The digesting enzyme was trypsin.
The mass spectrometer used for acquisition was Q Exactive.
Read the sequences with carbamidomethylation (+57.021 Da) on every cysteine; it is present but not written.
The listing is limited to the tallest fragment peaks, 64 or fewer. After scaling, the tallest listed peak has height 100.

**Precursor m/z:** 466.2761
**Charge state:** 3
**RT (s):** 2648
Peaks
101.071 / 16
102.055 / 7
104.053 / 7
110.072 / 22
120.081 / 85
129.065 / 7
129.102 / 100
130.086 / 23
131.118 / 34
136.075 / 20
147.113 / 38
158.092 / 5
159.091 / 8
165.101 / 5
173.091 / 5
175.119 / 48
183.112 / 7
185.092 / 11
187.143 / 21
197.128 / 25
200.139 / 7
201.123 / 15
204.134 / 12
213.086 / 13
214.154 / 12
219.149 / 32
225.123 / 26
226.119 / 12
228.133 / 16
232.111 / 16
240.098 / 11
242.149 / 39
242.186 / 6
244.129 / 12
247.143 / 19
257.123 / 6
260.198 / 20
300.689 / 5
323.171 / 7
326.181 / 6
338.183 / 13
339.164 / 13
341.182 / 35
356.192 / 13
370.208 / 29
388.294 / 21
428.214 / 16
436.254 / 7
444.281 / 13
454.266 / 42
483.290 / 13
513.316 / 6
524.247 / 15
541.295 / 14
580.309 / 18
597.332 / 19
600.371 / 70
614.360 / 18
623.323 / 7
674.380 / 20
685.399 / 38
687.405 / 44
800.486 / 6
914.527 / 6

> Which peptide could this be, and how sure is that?
LQQLNISPDKIK, probability 0.99

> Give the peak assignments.
101.071 is Q immonium; 129.102 is y1-H2O; 130.086 is y1-NH3; 147.113 is y1; 214.154 is a2; 225.123 is b2-NH3; 242.149 is b2; 242.186 is y2-H2O; 260.198 is y2; 300.689 is y5^2; 341.182 is internal PDK; 356.192 is internal QLN; 370.208 is b3; 388.294 is y3; 428.214 is internal SPDK; 454.266 is internal PDKI; 483.290 is b4; 580.309 is b5-NH3; 597.332 is b5; 600.371 is y5; 687.405 is y6; 800.486 is y7; 914.527 is y8